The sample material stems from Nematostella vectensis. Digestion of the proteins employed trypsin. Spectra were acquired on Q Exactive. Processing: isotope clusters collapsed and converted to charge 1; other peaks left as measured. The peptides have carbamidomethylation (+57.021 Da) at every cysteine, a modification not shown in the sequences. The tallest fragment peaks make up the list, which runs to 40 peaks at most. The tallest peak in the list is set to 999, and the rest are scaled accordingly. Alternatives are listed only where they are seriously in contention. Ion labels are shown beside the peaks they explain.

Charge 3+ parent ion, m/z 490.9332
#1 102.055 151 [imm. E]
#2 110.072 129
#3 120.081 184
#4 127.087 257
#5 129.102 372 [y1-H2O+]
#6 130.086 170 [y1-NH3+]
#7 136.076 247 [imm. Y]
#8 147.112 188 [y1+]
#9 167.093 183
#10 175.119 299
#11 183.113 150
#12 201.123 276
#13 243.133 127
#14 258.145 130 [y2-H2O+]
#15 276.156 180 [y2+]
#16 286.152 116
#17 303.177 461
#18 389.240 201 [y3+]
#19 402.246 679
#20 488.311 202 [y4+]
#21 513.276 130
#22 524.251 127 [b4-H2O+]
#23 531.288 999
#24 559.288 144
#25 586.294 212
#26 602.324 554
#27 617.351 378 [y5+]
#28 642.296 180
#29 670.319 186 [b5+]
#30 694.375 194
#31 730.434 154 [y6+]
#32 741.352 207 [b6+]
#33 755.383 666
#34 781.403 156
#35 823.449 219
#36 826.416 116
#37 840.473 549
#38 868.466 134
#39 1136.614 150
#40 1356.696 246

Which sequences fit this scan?
KYYSQALEVLEK
How sure: 99%

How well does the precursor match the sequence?
Computed m/z 490.9328, giving +0.8 ppm error.

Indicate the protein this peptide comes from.
Nuclear autoantigenic sperm protein (NEMVEDRAFT_v1g245662, A7SJG6), residues 295 to 306.

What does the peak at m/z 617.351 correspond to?
m/z 617.351 corresponds to y5+, i.e. the last 5 residues (EVLEK), charge 1+.

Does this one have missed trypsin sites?
1 found, after K1.